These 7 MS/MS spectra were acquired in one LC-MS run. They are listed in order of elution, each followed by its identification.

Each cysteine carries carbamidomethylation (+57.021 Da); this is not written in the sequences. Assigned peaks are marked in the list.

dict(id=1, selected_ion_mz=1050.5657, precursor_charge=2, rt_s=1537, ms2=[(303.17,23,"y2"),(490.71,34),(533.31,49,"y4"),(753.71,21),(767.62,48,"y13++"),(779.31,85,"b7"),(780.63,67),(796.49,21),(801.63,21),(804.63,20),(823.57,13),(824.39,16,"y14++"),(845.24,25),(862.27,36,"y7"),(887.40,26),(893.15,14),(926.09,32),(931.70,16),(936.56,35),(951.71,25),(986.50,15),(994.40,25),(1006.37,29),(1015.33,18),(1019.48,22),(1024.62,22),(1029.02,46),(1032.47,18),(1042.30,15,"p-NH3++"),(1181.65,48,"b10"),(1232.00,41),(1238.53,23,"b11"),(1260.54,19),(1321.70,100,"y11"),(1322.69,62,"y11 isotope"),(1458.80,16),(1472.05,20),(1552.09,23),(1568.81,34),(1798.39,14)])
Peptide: SLRPLPDKHHGLTDTEQR
Match confidence: 0.90
Molecular formula: C89H146N30O29 | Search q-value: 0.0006 | Residues whose order the peaks leave open: S1-P4, P6-D7, K8-H10, L12-D14, T15-E16, Q17-R18

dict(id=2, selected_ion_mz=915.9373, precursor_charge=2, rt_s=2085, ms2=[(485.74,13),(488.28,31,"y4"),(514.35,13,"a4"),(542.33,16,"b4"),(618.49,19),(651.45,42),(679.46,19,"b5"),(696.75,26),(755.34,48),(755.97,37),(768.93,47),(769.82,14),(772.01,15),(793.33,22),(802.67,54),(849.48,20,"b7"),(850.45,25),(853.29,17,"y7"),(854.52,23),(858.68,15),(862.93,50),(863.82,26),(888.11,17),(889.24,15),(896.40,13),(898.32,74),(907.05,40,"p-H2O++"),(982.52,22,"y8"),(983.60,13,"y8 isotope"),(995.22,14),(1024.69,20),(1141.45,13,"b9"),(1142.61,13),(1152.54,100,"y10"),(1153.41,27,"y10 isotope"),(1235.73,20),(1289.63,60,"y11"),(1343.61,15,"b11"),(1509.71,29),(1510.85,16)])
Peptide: FEQHHGIEYSDEALR
Match confidence: 0.99
Molecular formula: C80H115N23O27 | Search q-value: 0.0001 | Residues whose order the peaks leave open: F1-H4, G6-I7, S10-D11, E12-R15

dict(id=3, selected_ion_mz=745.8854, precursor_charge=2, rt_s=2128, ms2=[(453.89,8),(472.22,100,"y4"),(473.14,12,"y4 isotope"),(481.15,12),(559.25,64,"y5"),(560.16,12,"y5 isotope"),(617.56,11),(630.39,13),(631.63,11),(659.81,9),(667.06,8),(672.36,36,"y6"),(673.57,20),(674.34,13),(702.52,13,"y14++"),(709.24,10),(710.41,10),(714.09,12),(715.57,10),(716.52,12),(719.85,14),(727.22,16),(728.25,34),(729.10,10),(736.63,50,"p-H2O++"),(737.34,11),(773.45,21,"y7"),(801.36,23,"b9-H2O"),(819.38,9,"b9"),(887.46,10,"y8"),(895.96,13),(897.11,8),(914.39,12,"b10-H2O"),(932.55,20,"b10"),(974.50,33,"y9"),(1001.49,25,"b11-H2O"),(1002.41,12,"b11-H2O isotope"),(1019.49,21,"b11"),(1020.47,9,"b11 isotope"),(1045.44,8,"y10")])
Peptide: SVATSASNTLSPAER
Match confidence: 0.99
Molecular formula: C60H103N19O25 | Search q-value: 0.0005 | Residues whose order the peaks leave open: V2-S5, P12-R15

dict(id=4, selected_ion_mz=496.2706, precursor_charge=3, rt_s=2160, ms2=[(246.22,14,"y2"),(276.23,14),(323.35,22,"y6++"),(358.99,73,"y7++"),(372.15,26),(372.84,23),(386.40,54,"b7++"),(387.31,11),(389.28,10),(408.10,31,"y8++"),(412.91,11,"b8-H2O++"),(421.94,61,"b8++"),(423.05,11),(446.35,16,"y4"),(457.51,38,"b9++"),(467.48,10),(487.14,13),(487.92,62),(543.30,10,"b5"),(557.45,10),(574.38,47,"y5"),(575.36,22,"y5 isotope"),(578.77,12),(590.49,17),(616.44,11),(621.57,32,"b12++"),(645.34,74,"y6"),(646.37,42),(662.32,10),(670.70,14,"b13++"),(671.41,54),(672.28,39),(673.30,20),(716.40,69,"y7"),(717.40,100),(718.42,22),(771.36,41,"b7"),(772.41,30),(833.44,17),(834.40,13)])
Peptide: AKDLDEVAAQEAVK
Match confidence: 0.99
Molecular formula: C63H107N17O24 | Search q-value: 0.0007 | Residues whose order the peaks leave open: A1-D5, E11-A12

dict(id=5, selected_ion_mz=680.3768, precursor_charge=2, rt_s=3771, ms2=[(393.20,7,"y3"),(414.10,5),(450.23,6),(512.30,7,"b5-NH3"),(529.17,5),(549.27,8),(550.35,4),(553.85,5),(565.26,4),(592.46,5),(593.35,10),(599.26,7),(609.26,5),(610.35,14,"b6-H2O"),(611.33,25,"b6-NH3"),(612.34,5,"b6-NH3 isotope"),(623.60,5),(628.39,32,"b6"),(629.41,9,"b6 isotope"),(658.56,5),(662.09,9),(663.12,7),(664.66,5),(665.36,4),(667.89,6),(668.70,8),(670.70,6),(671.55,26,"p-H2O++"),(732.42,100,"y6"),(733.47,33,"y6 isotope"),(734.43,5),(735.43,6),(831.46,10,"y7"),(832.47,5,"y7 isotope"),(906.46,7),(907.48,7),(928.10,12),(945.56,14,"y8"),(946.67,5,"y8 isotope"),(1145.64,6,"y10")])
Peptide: LTAENVPELFAR
Match confidence: 0.99
Molecular formula: C61H98N16O19 | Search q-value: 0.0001 | Residues whose order the peaks leave open: L1-T2, A3-E4, P7-L9, F10-R12

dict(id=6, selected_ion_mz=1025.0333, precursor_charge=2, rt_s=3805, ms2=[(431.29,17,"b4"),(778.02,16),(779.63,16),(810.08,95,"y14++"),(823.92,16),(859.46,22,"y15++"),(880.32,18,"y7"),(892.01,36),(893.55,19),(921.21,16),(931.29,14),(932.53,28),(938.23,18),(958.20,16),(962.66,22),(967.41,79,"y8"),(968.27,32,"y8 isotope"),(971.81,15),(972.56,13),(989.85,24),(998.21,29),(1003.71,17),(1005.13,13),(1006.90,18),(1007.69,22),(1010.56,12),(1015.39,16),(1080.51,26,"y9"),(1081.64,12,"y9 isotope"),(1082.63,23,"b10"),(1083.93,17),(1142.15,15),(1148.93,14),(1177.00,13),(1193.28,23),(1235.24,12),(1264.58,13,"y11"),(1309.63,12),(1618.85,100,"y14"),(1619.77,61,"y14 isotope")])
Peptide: FLAVPQEALISTM(ox)QDNQK
Match confidence: 0.90
Molecular formula: C89H145N23O30S | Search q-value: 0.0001 | Residues whose order the peaks leave open: F1-A3, P5-E7, A8-L9, T12-K18

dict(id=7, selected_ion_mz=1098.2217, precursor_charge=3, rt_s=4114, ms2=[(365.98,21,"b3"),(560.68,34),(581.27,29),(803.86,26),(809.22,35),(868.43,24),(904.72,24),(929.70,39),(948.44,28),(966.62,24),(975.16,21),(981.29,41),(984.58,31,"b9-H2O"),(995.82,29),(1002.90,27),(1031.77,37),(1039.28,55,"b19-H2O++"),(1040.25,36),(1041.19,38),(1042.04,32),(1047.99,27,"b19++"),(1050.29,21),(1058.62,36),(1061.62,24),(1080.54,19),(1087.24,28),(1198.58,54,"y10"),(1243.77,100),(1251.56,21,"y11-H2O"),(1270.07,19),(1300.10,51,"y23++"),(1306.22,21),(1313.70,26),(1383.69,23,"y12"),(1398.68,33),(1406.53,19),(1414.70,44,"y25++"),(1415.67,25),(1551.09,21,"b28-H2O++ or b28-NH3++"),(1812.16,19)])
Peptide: EVHVDDLPPELLSHAQENAPANNWEQALR
Match confidence: 0.90
Molecular formula: C143H218N42O48 | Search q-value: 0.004 | Residues whose order the peaks leave open: E1-H3, L7-E17, N18-A19, P20-R29

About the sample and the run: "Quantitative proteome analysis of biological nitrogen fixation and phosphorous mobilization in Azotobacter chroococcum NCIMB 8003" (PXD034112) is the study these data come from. Experimental condition: organism: Azotobacter chroococcum; strain: NCIMB 8003; material: cells. Proteins were digested with trypsin. The spectra come from Orbitrap Fusion, and fragmentation was by CID. MS2 resolution: low (0.5 m/z tolerance).